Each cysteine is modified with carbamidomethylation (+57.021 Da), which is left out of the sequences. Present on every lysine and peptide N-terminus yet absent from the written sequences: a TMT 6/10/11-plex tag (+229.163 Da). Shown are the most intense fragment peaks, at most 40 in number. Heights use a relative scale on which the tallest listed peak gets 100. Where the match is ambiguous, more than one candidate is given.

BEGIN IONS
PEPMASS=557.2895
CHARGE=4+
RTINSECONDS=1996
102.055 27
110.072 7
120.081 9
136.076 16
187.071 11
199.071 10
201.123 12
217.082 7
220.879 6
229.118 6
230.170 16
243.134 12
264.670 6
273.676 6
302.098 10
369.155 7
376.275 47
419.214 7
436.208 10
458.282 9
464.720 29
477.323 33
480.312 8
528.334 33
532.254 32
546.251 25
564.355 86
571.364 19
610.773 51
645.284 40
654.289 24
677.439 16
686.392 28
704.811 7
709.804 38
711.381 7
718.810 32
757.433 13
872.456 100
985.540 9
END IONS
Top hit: IHCACGYESELLSTK
Match confidence: 0.99
Close rivals: -
Chemical formula: C90[13C]8H158N22[15N]2O30S2 | Monoisotopic mass: 2225.1226 Da | Matched intensity: 64% | Backbone bonds with an ion: 12 of 14 | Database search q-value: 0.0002 | Protein match: Large ribosomal subunit protein bL31 (rpmE, A0A6P1ZBY8) | Protein positions: 14-28 | Neutral mass: 2225.129 Da
Peaks accounted for: 376.275 [y1 +K], 477.323 [y2 +T], 564.355 [y3 +S], 677.439 [y4 +L], 480.312 [b2 +IH], 711.381 [b4 +CA], 436.208 [b5(2+) +C], 464.720 [b6(2+) +G], 546.251 [b7(2+) +Y], 610.773 [b8(2+) +E], 654.289 [b9(2+) +S], 718.810 [b10(2+) +E], 273.676 [y3-H2O(2+)], 645.284 [b9-H2O(2+)], 709.804 [b10-H2O(2+)], 199.071 [int(ES-H2O)], 201.123 [int(LS)], 217.082 [int(ES)], 243.134 [int(EL)], 102.055 [imm E], 110.072 [imm H], 136.076 [imm Y], 230.170 [cleaved tag]

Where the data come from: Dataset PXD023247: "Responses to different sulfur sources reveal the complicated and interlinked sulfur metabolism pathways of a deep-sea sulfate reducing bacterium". Biological source: Oceanidesulfovibrio marinus. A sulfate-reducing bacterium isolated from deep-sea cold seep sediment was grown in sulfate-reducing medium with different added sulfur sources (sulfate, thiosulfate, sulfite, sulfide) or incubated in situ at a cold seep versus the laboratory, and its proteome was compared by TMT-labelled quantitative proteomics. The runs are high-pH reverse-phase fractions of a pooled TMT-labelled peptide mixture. Conditions of this sample: run type: fraction series; strain: CS1; material: cells. The proteins had been digested by trypsin. Measured on Q Exactive Plus (HCD).